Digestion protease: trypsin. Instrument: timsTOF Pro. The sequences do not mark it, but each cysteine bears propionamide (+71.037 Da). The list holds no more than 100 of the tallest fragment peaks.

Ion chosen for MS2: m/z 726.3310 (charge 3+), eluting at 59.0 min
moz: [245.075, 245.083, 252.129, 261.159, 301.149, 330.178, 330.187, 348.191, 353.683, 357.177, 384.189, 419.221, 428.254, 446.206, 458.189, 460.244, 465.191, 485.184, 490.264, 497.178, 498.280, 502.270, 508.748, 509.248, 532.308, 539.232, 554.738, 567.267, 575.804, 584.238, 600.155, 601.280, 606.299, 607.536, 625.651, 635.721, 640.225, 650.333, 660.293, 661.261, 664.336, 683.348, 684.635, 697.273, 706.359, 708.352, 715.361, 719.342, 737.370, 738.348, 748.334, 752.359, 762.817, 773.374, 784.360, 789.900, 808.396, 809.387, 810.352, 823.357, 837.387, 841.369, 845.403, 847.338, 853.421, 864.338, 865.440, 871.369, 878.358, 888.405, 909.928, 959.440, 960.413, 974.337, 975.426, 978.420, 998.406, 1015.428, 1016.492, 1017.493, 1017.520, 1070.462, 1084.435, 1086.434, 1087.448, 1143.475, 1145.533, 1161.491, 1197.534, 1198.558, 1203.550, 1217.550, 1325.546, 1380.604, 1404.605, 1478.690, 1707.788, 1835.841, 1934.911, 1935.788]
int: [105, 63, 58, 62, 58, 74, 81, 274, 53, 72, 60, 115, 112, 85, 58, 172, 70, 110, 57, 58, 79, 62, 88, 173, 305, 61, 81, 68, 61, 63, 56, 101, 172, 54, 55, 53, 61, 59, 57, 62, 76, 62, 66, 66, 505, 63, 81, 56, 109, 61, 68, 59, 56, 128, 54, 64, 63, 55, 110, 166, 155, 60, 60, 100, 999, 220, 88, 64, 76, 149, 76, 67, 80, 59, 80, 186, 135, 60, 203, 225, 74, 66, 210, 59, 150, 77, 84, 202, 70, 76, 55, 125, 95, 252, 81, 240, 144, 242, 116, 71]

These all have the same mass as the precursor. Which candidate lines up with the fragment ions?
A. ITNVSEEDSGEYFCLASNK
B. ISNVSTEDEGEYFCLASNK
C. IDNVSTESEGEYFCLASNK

The answer is A.

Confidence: 99%
Ion assignments:
261.159: y2
330.178: y3-H2O
348.191: y3
353.683: y6++
419.221: y4
428.254: b4
446.206: internal CLAS
485.184: internal YFC
508.748: y8++
532.308: y5
706.359: y6
773.374: b7
853.421: y7
871.369: b8-NH3
888.405: b8
975.426: b9
1015.428: b10-NH3
1016.492: y8
1017.493: y8 isotope
1143.475: b11-H2O
1145.533: y9
1161.491: b11
1404.605: y12